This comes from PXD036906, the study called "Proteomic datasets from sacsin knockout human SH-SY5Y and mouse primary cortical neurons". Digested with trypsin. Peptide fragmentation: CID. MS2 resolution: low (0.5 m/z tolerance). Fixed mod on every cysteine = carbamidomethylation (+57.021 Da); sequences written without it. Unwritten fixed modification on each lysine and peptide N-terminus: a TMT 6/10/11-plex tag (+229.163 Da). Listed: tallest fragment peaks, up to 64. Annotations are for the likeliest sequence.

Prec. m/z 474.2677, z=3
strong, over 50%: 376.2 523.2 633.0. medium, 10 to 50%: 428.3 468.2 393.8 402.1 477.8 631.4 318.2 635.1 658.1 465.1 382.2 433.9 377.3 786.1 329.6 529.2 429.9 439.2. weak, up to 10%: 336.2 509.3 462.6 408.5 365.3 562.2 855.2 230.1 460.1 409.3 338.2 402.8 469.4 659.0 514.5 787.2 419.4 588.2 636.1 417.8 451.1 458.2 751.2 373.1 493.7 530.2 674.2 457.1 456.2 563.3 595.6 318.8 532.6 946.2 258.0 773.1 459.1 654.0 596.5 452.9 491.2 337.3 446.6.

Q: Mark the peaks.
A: y1+ (376.2); b7++ (523.2); parent-H2O+++ (468.2); b5++ (393.8); y3++ (318.2); y3+ (635.1); b4+ (658.1); y4++ (382.2); y1+ 13C (377.3); b5+ (786.1); b4++ (329.6); b3+ (529.2); b4+ 13C (659.0); b5+ 13C (787.2); y3+ 13C (636.1); b3+ 13C (530.2); y2-H2O+ (457.1); b6+ (946.2); y5++ (446.6)

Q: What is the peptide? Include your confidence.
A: DLAEQCVK
Chance of being right: 98%

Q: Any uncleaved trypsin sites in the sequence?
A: Count: 0.

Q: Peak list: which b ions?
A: b3, b4, b5, b6 and b7.

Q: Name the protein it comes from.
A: E3 ubiquitin-protein ligase HECTD1 (Hectd1, Q69ZR2), residues 118 to 125.